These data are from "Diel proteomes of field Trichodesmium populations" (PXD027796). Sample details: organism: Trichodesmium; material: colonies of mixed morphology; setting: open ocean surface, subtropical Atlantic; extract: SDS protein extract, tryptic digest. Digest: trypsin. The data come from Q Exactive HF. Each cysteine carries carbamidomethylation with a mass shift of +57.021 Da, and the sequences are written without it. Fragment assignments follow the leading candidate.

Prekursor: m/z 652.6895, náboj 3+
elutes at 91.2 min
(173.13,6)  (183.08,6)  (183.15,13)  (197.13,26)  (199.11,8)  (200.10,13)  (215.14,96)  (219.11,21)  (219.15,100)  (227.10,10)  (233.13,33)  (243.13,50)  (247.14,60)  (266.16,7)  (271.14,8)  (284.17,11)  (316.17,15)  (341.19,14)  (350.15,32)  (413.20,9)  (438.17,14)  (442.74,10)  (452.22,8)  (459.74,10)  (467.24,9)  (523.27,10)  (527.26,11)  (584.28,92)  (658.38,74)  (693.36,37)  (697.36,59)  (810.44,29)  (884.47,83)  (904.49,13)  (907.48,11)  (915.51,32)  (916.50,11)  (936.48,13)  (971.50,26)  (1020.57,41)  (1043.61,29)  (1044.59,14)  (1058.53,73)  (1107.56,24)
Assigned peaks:
* 215.14 = a2
* 243.13 = b2
* 266.16 = y2-H2O
* 284.17 = y2
* 341.19 = y3
* 452.22 = y4-H2O
* 459.74 = b8-H2O²⁺
* 467.24 = b4-H2O
* 527.26 = y5
* 584.28 = y6
* 693.36 = b6
* 697.36 = y7
* 810.44 = y8
* 936.48 = b8
Match: EILEAHKDPLIIGGEGHK - 0.55 / EILEAHKDPLLIGGEGHK - 0.40
I/L variants: identical fragment masses.